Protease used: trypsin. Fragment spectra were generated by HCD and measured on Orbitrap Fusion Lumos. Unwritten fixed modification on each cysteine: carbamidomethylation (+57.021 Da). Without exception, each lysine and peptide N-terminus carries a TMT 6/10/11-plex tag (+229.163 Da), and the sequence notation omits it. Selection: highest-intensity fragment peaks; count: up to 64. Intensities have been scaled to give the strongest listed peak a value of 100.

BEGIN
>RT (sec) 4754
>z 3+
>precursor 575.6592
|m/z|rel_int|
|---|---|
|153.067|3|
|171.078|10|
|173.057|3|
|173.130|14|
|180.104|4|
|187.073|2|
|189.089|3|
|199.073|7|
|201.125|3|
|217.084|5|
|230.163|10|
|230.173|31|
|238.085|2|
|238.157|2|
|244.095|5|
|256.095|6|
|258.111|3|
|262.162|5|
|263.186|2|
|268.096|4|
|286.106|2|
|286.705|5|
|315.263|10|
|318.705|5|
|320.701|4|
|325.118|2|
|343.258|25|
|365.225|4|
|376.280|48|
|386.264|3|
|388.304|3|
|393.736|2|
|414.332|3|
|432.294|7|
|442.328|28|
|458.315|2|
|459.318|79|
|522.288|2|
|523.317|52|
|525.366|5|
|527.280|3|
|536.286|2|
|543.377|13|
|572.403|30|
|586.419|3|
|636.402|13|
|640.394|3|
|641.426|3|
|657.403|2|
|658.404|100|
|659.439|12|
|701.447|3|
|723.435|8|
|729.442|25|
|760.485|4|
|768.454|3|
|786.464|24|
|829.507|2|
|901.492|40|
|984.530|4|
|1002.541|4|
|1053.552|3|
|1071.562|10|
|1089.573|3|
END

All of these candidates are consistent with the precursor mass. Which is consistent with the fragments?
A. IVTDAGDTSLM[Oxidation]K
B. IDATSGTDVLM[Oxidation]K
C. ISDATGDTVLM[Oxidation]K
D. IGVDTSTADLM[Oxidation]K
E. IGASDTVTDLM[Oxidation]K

The answer is A, IVTDAGDTSLM[Oxidation]K. Count the b and y ions that match: 15 for A, 7 for B, 7 for C, 7 for D and 7 for E.

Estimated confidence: secure, 99%
Ion assignments: TS-H2O internal 171.078; GD internal 173.057; VT-CO internal 173.130; DA internal 187.073; TS internal 189.089; TD-H2O internal 199.073; VT internal 201.125; TD internal 217.084; y2-CH4SO++ 230.163; whole tag 230.173; DAG internal 244.095; y2++ 262.162; y3-CH4SO++ 286.705; a1 315.263; y3++ 318.705; b1 343.258; y1 376.280; a2 414.332; b2 442.328; y2-CH4SO 459.318; y2 523.317; b3-H2O 525.366; b3 543.377; y3-CH4SO 572.403; y3 636.402; b4-H2O 640.394; b4 658.404; y4-CH4SO 659.439; a5 701.447; y4 723.435; b5 729.442; y5-CH4SO 760.485; b6-H2O 768.454; b6 786.464; b7 901.492; b8-H2O 984.530; b8 1002.541; b9-H2O 1071.562; b9 1089.573